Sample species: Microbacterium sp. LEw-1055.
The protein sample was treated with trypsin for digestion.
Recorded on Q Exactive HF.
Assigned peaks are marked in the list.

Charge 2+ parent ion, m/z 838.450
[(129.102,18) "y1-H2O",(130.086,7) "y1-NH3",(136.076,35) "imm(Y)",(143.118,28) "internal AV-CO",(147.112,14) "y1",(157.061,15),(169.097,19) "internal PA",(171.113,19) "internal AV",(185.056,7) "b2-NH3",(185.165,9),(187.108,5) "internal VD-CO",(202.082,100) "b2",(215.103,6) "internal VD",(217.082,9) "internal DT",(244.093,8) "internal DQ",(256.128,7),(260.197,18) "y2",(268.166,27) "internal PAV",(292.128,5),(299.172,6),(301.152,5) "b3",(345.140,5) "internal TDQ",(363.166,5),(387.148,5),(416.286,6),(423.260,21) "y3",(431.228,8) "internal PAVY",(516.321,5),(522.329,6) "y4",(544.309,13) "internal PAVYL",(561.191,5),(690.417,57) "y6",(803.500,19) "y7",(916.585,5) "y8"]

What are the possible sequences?
SNVDTDQIIPAVYLK
Estimated probability: 0.99
Alternatives: none

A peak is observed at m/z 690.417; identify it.
m/z 690.417 is y6: the last 6 residues (PAVYLK), charge 1+.

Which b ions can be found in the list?
b2 and b3.

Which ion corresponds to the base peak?
m/z 202.082 is identified as b2, representing the first 2 residues (SN), charge 1+.

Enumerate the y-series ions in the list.
y1, y2, y3, y4, y6, y7 and y8.